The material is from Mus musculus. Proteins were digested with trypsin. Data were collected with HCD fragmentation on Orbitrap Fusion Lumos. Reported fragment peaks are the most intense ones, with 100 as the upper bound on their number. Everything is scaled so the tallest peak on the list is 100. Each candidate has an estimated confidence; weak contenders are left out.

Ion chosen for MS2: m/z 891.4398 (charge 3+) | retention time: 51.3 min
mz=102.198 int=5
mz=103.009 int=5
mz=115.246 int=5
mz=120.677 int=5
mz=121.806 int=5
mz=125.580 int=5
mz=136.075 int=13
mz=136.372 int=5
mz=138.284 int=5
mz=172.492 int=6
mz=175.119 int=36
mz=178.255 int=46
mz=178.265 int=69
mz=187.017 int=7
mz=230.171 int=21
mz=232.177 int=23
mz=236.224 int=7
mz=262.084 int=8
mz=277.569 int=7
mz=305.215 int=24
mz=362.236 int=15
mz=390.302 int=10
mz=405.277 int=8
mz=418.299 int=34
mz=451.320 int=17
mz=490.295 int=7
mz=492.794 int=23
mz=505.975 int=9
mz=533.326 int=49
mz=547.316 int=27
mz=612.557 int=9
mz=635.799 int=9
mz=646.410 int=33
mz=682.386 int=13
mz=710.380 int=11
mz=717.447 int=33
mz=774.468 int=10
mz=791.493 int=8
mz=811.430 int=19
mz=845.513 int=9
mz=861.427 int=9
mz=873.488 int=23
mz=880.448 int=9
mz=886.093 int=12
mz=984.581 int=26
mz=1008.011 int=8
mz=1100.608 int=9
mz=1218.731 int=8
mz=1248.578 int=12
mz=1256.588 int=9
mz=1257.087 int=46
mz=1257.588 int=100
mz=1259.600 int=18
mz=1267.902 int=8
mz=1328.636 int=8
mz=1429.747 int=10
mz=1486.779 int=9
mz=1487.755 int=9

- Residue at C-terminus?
  Residue: arginine (R).

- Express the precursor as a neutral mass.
  Computed: 2671.298 Da. Method: (m/z − 1.00728) × 3.

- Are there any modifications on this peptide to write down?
  Yes: a TMTpro tag on the N-terminus, carbamidomethylation on C7 and a TMTpro tag on K18.

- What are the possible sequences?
    [TMTpro]-GAGGYTC[Carbamidomethyl]QSGSGWDEFTK[TMTpro]R (99%)

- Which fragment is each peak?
  136.075 [Imm-Y] | 175.119 [y1] | 305.215 [tag ion] | 362.236 [b1] | 405.277 [a2] | 490.295 [b3] | 492.794 [y5 2+] | 547.316 [b4] | 682.386 [a5] | 710.380 [b5] | 811.430 [b6] | 984.581 [y5] | 1429.747 [y9]